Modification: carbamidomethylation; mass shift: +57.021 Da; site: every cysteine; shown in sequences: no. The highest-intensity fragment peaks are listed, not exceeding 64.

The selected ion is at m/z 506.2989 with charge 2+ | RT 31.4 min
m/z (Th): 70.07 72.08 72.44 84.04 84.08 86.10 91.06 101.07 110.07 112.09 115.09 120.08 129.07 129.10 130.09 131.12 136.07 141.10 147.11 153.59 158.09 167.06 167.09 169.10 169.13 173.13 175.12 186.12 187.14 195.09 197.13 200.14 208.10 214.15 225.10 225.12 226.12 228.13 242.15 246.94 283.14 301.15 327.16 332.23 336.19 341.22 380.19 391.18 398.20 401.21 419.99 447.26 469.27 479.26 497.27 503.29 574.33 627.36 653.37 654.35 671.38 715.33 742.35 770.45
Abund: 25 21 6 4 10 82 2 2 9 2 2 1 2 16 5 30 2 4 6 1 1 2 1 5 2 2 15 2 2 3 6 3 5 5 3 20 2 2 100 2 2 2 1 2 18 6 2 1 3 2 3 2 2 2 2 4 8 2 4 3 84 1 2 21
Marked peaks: 175.12 y1 +R; 503.29 y5; 574.33 y6 +A; 671.38 y7 +P; 336.19 y7 2+; 770.45 y8 +V; 242.15 b2 +LQ; 341.22 b3 +V; 158.09 y1-NH3; 653.37 y7-H2O; 654.35 y7-NH3; 225.12 b2-NH3; 214.15 a2; 129.07 internal AG; 141.10 internal PA-CO; 169.10 internal PA; 169.13 internal VP-CO; 197.13 internal VP; 200.14 internal QV-CO; 226.12 internal PAG; 228.13 internal QV; 301.15 internal AGTA; 327.16 internal PAGT; 398.20 internal PAGTA; 497.27 internal PAGTAV; 70.07 imm P; 72.08 imm V; 84.04 imm Q-NH3; 86.10 imm L/I; 101.07 imm Q; 112.09 imm R-NH3
Match: LQVPAGTAVR
Match confidence: 0.99
Monoisotopic mass: 1010.5873 Da; Precursor mass error: -4.0 ppm; Intensity explained: 77%; Cleavages seen: 5 of 9; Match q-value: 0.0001; Protein: Urease subunit beta (ureB, A0A0K2G9Q4); Residues: 91-100; Protein's organism: Nitrospira moscoviensis

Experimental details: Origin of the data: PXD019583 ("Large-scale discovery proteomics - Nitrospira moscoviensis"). Biological source: Nitrospira moscoviensis. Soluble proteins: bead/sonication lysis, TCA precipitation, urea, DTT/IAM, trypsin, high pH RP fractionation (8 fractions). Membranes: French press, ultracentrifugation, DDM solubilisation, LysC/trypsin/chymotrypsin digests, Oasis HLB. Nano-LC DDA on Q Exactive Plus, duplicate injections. Sample details: run type: fraction series; strain: M-1; genome: NZ_CP011801.1; material: cells; medium: NOB mineral salts medium with nitrite; setting: membrane bioreactor, steady state; extract: soluble protein fraction, high pH reversed-phase fractionated; fraction: high pH fraction 4. The digest was prepared with trypsin.